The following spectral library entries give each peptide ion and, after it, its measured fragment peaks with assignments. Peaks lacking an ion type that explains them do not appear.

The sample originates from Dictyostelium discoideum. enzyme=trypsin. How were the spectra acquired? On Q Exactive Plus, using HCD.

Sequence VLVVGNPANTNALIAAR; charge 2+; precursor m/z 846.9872
* 129.102	2.2 = int(VG-CO)
* 141.102	2.3 = int(PA-CO)
* 157.098	2.2 = int(VG)
* 169.097	9.3 = int(PA)
* 171.149	13.9 = int(VV-CO)
* 175.120	15.5 = y1
* 185.165	35.2 = a2
* 199.144	9.4 = int(VV)
* 213.160	75.9 = b2
* 216.099	1.8 = int(NT)
* 246.156	4.4 = y2
* 256.166	3.0 = int(VVG)
* 271.140	9.5 = int(VGN)
* 283.140	3.7 = int(NPA)
* 299.172	3.3 = int(NAL)
* 312.229	32.3 = b3
* 317.193	25.3 = y3
* 369.252	4.1 = int(LVVG)
* 370.210	4.0 = int(VVGN)
* 383.301	2.7 = a4
* 411.298	9.6 = b4
* 430.278	12.4 = y4
* 543.363	7.8 = y5
* 556.315	10.9 = y11 2+
* 565.335	18.6 = b6-NH3
* 569.272	2.8 = int(PANTNA)
* 582.359	15.7 = b6
* 614.401	3.8 = y6
* 691.385	8.0 = y14 2+
* 728.441	7.7 = y7
* 740.915	8.1 = y15 2+
* 829.493	13.6 = y8
* 837.990	3.1 = prec-H2O 2+
* 838.485	14.1 = prec-NH3 2+
* 943.531	15.1 = y9
* 1014.579	13.2 = y10
* 1111.622	100.0 = y11
* 1225.669	15.3 = y12
* 1282.687	45.0 = y13
* 1381.769	14.8 = y14
Confidence in the match: very high, 99%

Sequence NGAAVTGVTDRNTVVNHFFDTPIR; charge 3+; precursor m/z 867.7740
* 144.076	13.1 = a2
* 155.044	2.7 = b2-NH3
* 158.092	3.4 = y1-NH3
* 172.072	66.2 = b2
* 175.119	32.7 = y1
* 183.149	5.2 = int(PI-CO)
* 201.123	4.3 = int(VT)
* 211.144	2.2 = int(PI)
* 215.113	16.5 = a3
* 225.097	3.9 = b3-H2O
* 226.082	20.4 = b3-NH3
* 243.109	83.1 = b3
* 252.108	4.6 = int(NH)
* 257.138	2.9 = int(HF-CO)
* 258.145	2.6 = int(VTG)
* 271.176	3.1 = y2-NH3
* 285.134	3.6 = int(HF)
* 296.135	3.0 = b4-H2O
* 297.119	17.3 = b4-NH3
* 314.146	56.6 = b4
* 368.230	12.4 = y3-NH3
* 385.255	11.4 = y3
* 396.187	4.4 = b5-NH3
* 399.179	2.3 = int(NHF)
* 413.214	2.6 = b5
* 469.284	2.3 = y4-NH3
* 486.304	100.0 = y4
* 516.768	4.5 = y8 2+
* 601.335	3.3 = y5
* 748.403	20.9 = y6
* 858.447	14.7 = y14 2+
* 862.102	18.7 = prec-NH3 3+
* 895.466	28.2 = y7
* 966.493	9.8 = y16 2+
* 1016.030	2.4 = y17 2+
* 1032.531	8.9 = y8
* 1036.018	3.1 = y18-NH3 2+
* 1044.538	25.4 = y18 2+
* 1058.520	14.7 = b20 2+
* 1086.549	13.5 = y19-NH3 2+
* 1095.059	46.5 = y19 2+
* 1136.074	2.8 = y20-NH3 2+
* 1144.593	21.9 = y20 2+
* 1146.571	17.3 = y9
* 1171.597	4.3 = y21-NH3 2+
* 1180.111	26.2 = y21 2+
* 1245.638	10.8 = y10
* 1327.684	2.9 = y11-NH3
* 1569.793	4.0 = b16
Confidence in the match: very high, 99%